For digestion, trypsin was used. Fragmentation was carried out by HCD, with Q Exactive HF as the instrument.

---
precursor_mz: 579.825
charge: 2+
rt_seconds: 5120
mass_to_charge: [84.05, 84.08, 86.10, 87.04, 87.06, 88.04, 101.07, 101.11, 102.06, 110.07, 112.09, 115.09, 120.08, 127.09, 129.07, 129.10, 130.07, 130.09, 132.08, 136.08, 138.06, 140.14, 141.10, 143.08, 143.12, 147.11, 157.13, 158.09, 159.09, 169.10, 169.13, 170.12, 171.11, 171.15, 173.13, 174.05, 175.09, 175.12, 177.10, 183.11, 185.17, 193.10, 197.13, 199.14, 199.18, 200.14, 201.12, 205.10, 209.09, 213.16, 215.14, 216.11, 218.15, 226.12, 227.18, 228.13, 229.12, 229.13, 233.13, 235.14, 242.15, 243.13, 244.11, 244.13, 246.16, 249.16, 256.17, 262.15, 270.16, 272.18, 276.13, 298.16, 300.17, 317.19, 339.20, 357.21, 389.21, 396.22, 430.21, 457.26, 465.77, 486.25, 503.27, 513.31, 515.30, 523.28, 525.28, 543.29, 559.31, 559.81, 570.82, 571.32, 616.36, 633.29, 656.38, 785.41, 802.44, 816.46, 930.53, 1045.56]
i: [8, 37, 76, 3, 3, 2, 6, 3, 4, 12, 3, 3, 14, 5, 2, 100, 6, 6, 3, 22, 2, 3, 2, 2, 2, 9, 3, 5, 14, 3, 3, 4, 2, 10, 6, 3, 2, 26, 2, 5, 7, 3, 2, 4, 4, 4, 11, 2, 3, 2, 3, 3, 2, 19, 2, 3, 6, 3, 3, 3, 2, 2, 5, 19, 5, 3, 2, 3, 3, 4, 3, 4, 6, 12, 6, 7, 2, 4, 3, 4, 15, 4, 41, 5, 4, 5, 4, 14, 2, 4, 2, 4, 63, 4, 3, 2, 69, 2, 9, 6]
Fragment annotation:
y1+	175.12
y2+	246.16
y3+	317.19
y4+	503.27
y5+	616.36
y6+	802.44
y7+	930.53
y7++	465.77
y8+	1045.56
y8++	523.28
b2+	229.12
b3+	357.21
b4+	543.29
b5+	656.38
y1-NH3+	158.09
y2-NH3+	229.13
y3-NH3+	300.17
y4-NH3+	486.25
y6-NH3+	785.41
b3-H2O+	339.20
b4-H2O+	525.28
a2+	201.12
a4+	515.30
precursor-H2O++	570.82
int. AA-CO	115.09
int. AA	143.08
int. DK	244.13
int. DKW	430.21
imm(K-NH3)	84.08
imm(L/I)	86.10
imm(D)	88.04
imm(K)	101.11
imm(R-NH3)	112.09
imm(W)	159.09
Shortlist:
* LDKWLWAAR - 99%
Formula: C56H83N15O12
Cleavages seen: 8 of 8